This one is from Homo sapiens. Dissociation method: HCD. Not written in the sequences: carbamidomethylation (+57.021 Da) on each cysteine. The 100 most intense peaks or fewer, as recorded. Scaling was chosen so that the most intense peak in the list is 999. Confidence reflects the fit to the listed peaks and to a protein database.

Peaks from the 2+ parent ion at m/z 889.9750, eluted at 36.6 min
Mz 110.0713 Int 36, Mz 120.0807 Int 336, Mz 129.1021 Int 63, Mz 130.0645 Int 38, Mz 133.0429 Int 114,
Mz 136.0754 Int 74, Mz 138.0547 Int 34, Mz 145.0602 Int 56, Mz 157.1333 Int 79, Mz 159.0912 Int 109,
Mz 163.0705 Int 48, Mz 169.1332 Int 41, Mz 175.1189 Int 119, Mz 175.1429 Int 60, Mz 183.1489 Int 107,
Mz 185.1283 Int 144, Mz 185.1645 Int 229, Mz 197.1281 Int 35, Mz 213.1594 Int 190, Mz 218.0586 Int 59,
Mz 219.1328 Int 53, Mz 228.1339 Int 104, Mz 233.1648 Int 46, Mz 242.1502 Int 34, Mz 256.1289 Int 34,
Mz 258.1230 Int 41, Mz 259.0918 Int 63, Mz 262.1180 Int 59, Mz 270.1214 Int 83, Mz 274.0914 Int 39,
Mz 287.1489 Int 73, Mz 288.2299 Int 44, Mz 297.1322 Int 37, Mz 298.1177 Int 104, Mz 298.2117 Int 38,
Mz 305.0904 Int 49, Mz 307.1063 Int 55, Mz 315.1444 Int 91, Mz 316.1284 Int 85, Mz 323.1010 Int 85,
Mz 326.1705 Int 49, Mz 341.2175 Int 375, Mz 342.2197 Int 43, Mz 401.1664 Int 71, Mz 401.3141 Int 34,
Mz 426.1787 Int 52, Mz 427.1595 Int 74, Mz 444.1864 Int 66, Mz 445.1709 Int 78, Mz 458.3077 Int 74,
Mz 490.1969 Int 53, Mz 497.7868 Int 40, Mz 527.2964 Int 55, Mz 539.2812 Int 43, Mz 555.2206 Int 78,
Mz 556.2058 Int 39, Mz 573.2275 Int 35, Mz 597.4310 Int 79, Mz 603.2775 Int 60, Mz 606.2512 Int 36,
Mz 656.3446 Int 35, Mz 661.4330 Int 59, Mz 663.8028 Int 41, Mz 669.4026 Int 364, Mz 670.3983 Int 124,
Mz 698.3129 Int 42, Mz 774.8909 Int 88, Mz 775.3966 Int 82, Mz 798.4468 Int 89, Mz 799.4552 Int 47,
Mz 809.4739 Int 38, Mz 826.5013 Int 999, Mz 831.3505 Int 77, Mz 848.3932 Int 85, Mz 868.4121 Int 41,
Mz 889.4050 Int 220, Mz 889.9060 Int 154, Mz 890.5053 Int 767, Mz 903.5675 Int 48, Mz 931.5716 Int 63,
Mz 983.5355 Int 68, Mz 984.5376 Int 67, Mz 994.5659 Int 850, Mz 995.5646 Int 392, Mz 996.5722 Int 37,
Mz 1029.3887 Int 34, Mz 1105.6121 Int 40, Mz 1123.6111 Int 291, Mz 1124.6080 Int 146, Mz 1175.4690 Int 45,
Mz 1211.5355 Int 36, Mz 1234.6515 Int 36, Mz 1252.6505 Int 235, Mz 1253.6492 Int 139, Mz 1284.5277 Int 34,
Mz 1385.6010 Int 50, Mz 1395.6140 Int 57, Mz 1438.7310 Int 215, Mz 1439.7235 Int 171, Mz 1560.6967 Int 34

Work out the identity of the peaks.
175.1189 y(1); 458.3077 y(4); 669.4026 y(6); 798.4468 y(7); 994.5659 y(9); 497.7868 y(9)++; 1123.6111 y(10); 1252.6505 y(11); 1438.7310 y(12); 213.1594 b(2); 341.2175 b(3); 527.2964 b(4); 656.3446 b(5); 1234.6515 y(11)-H2O; 774.8909 y(13)-H2O++; 185.1645 a(2); 326.1705 internal-EPV; 426.1787 internal-QWE-H2O; 427.1595 internal-WEE-H2O; 444.1864 internal-QWE; 445.1709 internal-WEE; 573.2275 internal-QWEE; 159.0912 immonium W; 342.2197 b(3) M+1; 775.3966 y(13)-H2O++ M+1; 799.4552 y(7) M+1; 995.5646 y(9) M+1; 996.5722 y(9) M+2; 1124.6080 y(10) M+1; 1253.6492 y(11) M+1; 1439.7235 y(12) M+1

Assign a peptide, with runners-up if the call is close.
* IVQWEEPVEPNGLIR | almost certain, 99%

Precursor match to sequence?
Theoretical m/z = 889.9754, thus error = -0.5 ppm.